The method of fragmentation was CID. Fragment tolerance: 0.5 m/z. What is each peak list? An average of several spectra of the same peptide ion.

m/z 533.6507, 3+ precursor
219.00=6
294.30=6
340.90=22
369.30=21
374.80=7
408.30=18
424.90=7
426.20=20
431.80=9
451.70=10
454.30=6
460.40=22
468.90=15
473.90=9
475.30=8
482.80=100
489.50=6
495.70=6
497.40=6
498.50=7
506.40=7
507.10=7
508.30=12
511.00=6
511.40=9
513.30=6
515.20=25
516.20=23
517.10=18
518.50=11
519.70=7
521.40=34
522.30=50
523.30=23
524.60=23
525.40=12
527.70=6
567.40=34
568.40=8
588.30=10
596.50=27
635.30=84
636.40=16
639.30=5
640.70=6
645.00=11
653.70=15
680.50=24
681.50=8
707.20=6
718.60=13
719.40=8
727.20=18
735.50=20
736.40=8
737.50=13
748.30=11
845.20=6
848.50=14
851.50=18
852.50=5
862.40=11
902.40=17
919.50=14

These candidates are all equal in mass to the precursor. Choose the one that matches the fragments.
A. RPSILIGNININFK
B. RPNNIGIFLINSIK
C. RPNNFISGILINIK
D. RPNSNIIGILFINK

Best fit: A

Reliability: 99%
Annotated peaks: y2 = 294.30, b6++ = 340.90, b7++ = 369.30, y6++ = 374.80, y3 = 408.30, b8++ = 426.20, y7++ = 431.80, b4 = 454.30, y8++ = 460.40, b9-H2O++ = 473.90, b9++ = 482.80, y4 = 521.40, b5 = 567.40, b5 13C = 568.40, b11++ = 596.50, y5 = 635.30, y5 13C = 636.40, b12++ = 653.70, b6 = 680.50, b6 13C = 681.50, b13++ = 727.20, b7 = 737.50, b8 = 851.50, b8 13C = 852.50, y7 = 862.40, y8 = 919.50